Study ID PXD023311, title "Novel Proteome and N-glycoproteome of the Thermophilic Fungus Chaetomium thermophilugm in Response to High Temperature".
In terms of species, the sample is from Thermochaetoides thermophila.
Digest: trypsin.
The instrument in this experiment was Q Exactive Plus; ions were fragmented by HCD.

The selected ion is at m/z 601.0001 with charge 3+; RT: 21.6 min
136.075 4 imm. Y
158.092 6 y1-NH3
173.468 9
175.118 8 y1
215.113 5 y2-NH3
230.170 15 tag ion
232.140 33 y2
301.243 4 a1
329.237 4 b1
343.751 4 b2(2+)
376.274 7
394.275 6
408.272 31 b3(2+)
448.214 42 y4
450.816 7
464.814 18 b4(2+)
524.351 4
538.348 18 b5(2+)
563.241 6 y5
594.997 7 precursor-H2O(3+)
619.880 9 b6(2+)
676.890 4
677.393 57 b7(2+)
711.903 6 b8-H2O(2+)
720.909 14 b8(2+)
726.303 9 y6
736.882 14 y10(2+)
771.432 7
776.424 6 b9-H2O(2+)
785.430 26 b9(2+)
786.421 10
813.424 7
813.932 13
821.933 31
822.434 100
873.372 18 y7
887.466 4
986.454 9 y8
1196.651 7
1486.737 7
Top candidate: [+229.1629]-VK[+229.1629]EIFYDSEGR (99%)
Chemical formula: C76[13C]8H131N17[15N]2O24
Monoisotopic mass: 1799.9823 Da
Bond coverage: 10 of 10
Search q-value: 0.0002
From protein: Xylosidase-like protein (CTHT_0011440, G0S0W1)
Residues: 310-320
Residues the ladder does not order: none